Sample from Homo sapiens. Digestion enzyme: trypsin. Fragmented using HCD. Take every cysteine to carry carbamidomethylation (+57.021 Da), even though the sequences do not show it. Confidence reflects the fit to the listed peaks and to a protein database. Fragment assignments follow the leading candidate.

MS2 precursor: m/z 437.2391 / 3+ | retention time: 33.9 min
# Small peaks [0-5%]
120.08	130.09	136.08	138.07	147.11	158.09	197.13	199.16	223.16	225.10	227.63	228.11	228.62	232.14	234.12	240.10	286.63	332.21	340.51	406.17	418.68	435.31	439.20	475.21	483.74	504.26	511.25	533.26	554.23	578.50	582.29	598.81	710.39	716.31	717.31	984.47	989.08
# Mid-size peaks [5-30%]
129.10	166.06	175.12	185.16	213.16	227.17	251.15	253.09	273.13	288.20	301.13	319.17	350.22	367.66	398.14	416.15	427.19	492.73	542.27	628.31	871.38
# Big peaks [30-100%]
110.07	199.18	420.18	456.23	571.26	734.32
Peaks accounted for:
m/z 175.12: y1
m/z 232.14: y2
m/z 319.17: y3
m/z 456.23: y4
m/z 228.62: y4 2+
m/z 571.26: y5
m/z 734.32: y6
m/z 367.66: y6 2+
m/z 871.38: y7
m/z 984.47: y8
m/z 492.73: y8 2+
m/z 542.27: y9 2+
m/z 598.81: y10 2+
m/z 227.17: b2
m/z 158.09: y1-NH3
m/z 439.20: y4-NH3
m/z 554.23: y5-NH3
m/z 716.31: y6-H2O
m/z 427.19: y7-H2O 2+
m/z 533.26: y9-H2O 2+
m/z 199.18: a2
m/z 185.16: IV-CO internal
m/z 213.16: IV internal
m/z 223.16: LH-CO internal
m/z 225.10: HS internal
m/z 251.15: LH internal
m/z 253.09: N(deam)H internal
m/z 273.13: HY-CO internal
m/z 301.13: HY internal
m/z 350.22: VLH internal
m/z 416.15: HYN(deam) internal
m/z 110.07: imm H
m/z 136.08: imm Y
Plausible peptides:
* LIVLHYN(deam)HSGR (prob. 99%)
Modified residues: deamidation on N7
Elemental formula: C59H92N18O16
Monoisotopic mass: 1308.6939 Da
Explained intensity: 83%
Measured neutral mass: 1308.695 Da
Residues whose order the peaks leave open: none